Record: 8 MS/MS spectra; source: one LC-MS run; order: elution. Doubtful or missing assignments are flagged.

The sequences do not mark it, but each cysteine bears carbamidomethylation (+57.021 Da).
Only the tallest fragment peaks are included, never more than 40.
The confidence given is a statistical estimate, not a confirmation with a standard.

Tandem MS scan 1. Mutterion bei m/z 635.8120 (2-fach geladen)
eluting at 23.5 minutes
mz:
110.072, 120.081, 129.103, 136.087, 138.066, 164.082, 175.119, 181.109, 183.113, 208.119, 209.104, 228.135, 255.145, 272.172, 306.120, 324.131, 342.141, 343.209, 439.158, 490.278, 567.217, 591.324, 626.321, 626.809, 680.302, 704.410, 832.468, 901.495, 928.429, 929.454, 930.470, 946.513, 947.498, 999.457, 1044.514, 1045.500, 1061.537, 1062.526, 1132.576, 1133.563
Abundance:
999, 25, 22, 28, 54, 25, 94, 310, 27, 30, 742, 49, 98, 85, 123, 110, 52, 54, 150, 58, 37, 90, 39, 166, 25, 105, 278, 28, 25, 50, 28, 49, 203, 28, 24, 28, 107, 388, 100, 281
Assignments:
175.119	y1 +R
272.172	y2 +P
343.209	y3 +A
490.278	y4 +F
591.324	y5 +T
704.410	y6 +L
832.468	y7 +Q
947.498	y8 +N[Deamidated]
1062.526	y9 +D
1133.563	y10 +A
209.104	b2 +HA
324.131	b3 +D
439.158	b4 +N[Deamidated]
567.217	b5 +Q
680.302	b6 +L
999.457	b9 +TFA
255.145	y2-17
930.470	y8-17
1044.514	y9-18
1045.500	y9-17
306.120	b3-18
181.109	a2
626.809	parent-18^2
110.072	immonium H
120.081	immonium F
Proposed peptides:
1) HADN[Deamidated]QLTFAPR | 0.99
Matched intensity: 87% | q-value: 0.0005 | Organism: Photorhabdus laumondii

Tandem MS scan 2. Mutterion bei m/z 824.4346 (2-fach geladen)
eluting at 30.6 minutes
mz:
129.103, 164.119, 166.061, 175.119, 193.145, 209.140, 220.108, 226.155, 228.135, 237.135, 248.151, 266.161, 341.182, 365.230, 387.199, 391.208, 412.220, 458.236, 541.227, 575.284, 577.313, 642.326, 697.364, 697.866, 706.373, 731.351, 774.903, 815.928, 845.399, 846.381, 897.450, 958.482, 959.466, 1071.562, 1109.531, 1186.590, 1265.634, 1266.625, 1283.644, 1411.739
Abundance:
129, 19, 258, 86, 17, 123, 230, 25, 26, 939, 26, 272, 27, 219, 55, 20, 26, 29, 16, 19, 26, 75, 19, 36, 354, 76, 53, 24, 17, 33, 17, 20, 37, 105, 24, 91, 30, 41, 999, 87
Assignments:
175.119	y1 +R
387.199	y3 +PD
458.236	y4 +A
731.351	y6 +CL
845.399	y7 +N
958.482	y8 +I
1071.562	y9 +L
1186.590	y10 +N[Deamidated]
1283.644	y11 +P
642.326	y11^2
1411.739	y12 +K
706.373	y12^2
774.903	y13^2 +H
237.135	b2 +VH
365.230	b3 +K
577.313	b5 +PN[Deamidated]
1265.634	y11-18
1266.625	y11-17
697.364	y12-18^2
697.866	y12-17^2
209.140	a2
815.928	parent-17^2
226.155	internal-KP
228.135	internal-IN
266.161	internal-HK
341.182	internal-KPN[Deamidated]
Proposed peptides:
1) VHKPN[Deamidated]LINCLAPDR | 0.99
Matched intensity: 82% | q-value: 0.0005 | Organism: Photorhabdus laumondii

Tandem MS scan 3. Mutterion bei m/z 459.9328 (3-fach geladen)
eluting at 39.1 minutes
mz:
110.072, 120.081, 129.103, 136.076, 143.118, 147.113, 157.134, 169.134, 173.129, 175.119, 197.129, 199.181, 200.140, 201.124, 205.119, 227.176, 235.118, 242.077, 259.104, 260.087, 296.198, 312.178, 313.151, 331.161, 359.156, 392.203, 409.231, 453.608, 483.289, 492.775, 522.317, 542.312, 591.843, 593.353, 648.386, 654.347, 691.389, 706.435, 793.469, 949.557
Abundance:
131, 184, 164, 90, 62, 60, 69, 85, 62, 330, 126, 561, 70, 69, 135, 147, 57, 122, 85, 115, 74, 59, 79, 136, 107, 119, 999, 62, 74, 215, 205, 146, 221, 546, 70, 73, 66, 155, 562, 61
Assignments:
175.119	y1 +R
312.178	y2 +H
409.231	y3 +P
205.119	y3^2
522.317	y4 +I
593.353	y5 +A
706.435	y6 +I
793.469	y7 +S
949.557	y9 +GV
227.176	b2 +IL
392.203	y3-17
654.347	b7-18
199.181	a2
173.129	internal-SI-28
201.124	internal-SI
235.118	internal-PH
242.077	internal-N[Deamidated]SG-18
260.087	internal-N[Deamidated]SG
331.161	internal-SGVS
359.156	internal-N[Deamidated]SGV
110.072	immonium H
Proposed peptides:
1) ILN[Deamidated]SGVSIAIPHR | 0.40
2) anything else | 0.60

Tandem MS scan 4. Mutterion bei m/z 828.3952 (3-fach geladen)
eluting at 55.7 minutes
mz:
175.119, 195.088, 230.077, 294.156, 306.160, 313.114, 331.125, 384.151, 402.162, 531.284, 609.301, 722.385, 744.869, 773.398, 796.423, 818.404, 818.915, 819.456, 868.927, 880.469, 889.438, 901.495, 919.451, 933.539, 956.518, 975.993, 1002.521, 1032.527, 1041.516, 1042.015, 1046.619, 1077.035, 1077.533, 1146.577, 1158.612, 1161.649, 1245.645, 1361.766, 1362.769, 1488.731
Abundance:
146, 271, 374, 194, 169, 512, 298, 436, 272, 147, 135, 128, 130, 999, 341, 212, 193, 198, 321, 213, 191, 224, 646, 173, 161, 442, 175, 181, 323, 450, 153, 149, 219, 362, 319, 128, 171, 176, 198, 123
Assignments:
175.119	y1 +R
306.160	y2 +M
773.398	y6
901.495	y7 +K
1032.527	y8 +M
1146.577	y9 +N
1245.645	y10 +V
1488.731	y12 +NE
744.869	y12^2
818.404	y13^2 +F
868.927	y14^2 +T
919.451	y15^2 +T
975.993	y16^2 +L
1041.516	y17^2 +M
1077.035	y18^2 +A
230.077	b2 +N[Deamidated]N
331.125	b3 +T
402.162	b4 +A
313.114	b3-18
384.151	b4-18
818.915	y13^2+i
1042.015	y17^2+i
1077.533	y18^2+i
Proposed peptides:
1) N[Deamidated]NTAMLTTFNEVNMKPIQEMR | 0.65
2) NN[Deamidated]TAMLTTFNEVNMKPIQEMR | 0.30
Organism: Photorhabdus laumondii

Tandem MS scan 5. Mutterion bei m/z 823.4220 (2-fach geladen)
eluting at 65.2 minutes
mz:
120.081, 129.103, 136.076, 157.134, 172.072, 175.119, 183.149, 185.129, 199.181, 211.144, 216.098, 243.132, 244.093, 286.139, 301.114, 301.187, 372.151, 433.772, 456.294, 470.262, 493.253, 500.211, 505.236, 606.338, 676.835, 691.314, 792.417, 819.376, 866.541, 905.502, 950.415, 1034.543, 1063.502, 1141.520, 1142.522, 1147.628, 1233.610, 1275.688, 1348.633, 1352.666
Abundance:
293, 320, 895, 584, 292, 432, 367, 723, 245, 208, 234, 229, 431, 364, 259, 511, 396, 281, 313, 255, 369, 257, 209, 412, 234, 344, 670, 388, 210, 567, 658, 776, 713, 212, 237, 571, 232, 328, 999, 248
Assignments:
175.119	y1 +R
505.236	y4 +ESN
691.314	y5 +W
819.376	y6 +Q
950.415	y7 +M
1063.502	y8 +L
1233.610	y10 +GI
1348.633	y11 +N[Deamidated]
185.129	b2 +AL
470.262	b5 +IN[Deamidated]G
157.134	a2
286.139	internal-IN[Deamidated]G
Proposed peptides:
1) ALIN[Deamidated]GILMQWESNR | 0.99
Matched intensity: 36% | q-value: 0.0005 | Organism: Photorhabdus laumondii

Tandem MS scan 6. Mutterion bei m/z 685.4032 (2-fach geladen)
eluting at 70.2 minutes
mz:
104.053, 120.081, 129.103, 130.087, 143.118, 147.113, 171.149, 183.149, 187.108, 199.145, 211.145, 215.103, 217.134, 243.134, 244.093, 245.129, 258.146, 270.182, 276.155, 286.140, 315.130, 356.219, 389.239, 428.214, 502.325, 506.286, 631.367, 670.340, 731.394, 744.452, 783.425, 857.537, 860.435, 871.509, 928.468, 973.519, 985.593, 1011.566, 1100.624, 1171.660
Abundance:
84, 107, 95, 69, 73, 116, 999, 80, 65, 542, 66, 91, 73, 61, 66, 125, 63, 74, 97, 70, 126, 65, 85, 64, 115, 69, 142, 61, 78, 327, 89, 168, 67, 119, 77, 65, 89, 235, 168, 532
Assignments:
147.113	y1 +K
276.155	y2 +E
389.239	y3 +L
502.325	y4 +L
631.367	y5 +E
744.452	y6 +I
857.537	y7 +I
985.593	y8 +Q
1100.624	y9 +N[Deamidated]
1171.660	y10 +A
199.145	b2 +VV
270.182	b3 +A
129.103	y1-18
130.087	y1-17
258.146	y2-18
171.149	a2
243.134	internal-IE
244.093	internal-N[Deamidated]Q
286.140	internal-VAN[Deamidated]
315.130	internal-AN[Deamidated]Q
356.219	internal-IIE
428.214	internal-AN[Deamidated]QI
Proposed peptides:
1) VVAN[Deamidated]QIIELLEK | 0.98
Matched intensity: 72% | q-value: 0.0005 | Organism: Photorhabdus laumondii

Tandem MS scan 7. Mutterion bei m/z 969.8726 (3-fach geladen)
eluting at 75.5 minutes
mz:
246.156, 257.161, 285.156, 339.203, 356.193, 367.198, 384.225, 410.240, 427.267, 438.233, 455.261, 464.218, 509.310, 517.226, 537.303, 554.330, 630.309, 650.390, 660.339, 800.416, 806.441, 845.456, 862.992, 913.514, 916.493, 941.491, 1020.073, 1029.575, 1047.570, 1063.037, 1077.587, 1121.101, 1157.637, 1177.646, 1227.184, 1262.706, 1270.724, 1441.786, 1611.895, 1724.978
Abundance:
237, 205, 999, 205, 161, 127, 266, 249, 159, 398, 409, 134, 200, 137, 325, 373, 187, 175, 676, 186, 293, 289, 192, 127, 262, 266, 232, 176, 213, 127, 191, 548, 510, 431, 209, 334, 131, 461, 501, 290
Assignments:
464.218	y4
660.339	y6 +PV
845.456	y8 +GK
916.493	y9 +A
1029.575	y10 +L
1157.637	y12 +GA
1270.724	y13 +I
1441.786	y15 +GN
1611.895	y17 +GL
1724.978	y18 +L
862.992	y18^2
1020.073	y22^2
1077.587	y23^2 +N[Deamidated]
1121.101	y24^2 +S
1177.646	y25^2 +I
1227.184	y26^2 +V
1262.706	y27^2 +A
285.156	b3 +GNL
384.225	b4 +V
455.261	b5 +A
554.330	b6 +V
367.198	b4-17
438.233	b5-17
537.303	b6-17
650.390	b7-17
257.161	a3
427.267	a5
356.193	internal-NIGA
Proposed peptides:
1) GNLVAVISN[Deamidated]GSAVLGLGNIGALAGKPVMEGK | 0.99
Matched intensity: 79% | Organism: Photorhabdus laumondii

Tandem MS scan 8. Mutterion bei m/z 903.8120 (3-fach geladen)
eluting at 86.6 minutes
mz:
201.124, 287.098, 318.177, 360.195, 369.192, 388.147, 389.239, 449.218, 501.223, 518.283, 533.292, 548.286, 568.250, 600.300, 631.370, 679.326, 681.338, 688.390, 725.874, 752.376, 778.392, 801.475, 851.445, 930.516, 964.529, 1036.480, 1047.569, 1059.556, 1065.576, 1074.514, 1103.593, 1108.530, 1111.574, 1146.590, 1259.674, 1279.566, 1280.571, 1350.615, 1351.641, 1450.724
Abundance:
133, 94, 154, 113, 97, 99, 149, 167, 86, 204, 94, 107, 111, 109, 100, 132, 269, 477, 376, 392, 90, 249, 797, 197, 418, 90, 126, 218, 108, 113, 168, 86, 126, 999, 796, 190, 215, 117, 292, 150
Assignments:
389.239	y3 +LEK
518.283	y4 +E
631.370	y5 +L
688.390	y6 +G
801.475	y7 +I
930.516	y8 +E
1059.556	y9 +E
1146.590	y10 +S
1259.674	y11 +I
568.250	b5
681.338	b6 +I
752.376	b7 +A
851.445	b8 +V
964.529	b9 +L
1065.576	b10 +T
533.292	b10^2
1450.724	b14
725.874	b14^2
1047.569	b10-18
201.124	internal-IS
287.098	internal-N[Deamidated]GN
388.147	internal-TN[Deamidated]GN
Proposed peptides:
1) AMLHDIAVLTN[Deamidated]GNVISEEIGLELEK | 0.75
2) AMLHDIAVLTNGN[Deamidated]VISEEIGLELEK | 0.10
3) AMLHDIAVLTNGNVISEEIGLELEK isolated at M+1 | 0.05
Organism: Photorhabdus laumondii

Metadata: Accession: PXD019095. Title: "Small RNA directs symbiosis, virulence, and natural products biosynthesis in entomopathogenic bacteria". Material from Photorhabdus laumondii was analysed. Protease used: trypsin. Instrument for these spectra: Q Exactive.